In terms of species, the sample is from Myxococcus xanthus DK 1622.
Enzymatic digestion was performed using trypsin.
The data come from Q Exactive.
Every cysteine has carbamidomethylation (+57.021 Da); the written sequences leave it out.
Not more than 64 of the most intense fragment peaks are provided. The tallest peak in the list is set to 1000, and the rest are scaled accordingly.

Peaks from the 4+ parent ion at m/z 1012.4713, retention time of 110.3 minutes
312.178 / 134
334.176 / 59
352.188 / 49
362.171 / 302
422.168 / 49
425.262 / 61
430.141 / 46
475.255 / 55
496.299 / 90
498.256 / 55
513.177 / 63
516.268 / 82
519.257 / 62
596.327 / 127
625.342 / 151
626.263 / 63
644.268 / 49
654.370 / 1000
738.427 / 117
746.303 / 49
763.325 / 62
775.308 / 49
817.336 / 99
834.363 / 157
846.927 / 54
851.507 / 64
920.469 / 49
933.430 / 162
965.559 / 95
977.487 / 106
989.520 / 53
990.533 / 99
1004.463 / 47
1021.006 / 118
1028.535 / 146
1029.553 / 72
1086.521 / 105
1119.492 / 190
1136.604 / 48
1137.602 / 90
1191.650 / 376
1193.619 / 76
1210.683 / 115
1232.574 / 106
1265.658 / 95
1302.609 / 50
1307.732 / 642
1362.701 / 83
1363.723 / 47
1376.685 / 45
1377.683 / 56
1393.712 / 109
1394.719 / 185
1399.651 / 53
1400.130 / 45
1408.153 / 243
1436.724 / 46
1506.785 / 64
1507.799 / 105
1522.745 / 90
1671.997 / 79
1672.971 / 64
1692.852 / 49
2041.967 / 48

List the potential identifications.
VYANADEAVADIPDGCTLMSGGFGLCGNPENLIEALHR
Conf.: 99%

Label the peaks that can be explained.
312.178 = y2 | 425.262 = y3 | 496.299 = y4 | 625.342 = y5 | 738.427 = y6 | 851.507 = y7 | 965.559 = y8 | 1191.650 = y10 | 596.327 = y10^2+ | 1522.745 = y13 | 1692.852 = y15 | 846.927 = y15^2+ | 920.469 = y16^2+ | 977.487 = y18^2+ | 1021.006 = y19^2+ | 1086.521 = y20^2+ | 1408.153 = y26^2+ | 334.176 = b3 | 519.257 = b5 | 763.325 = b7 | 834.363 = b8 | 933.430 = b9 | 1004.463 = b10 | 1119.492 = b11 | 1232.574 = b12 | 1399.651 = y26-NH3^2+ | 746.303 = b7-NH3 | 817.336 = b8-NH3 | 430.141 = internal-PDGC | 644.268 = internal-PDGCTL

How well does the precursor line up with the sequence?
theoretical_mz=1012.4725; error=-1.2 ppm.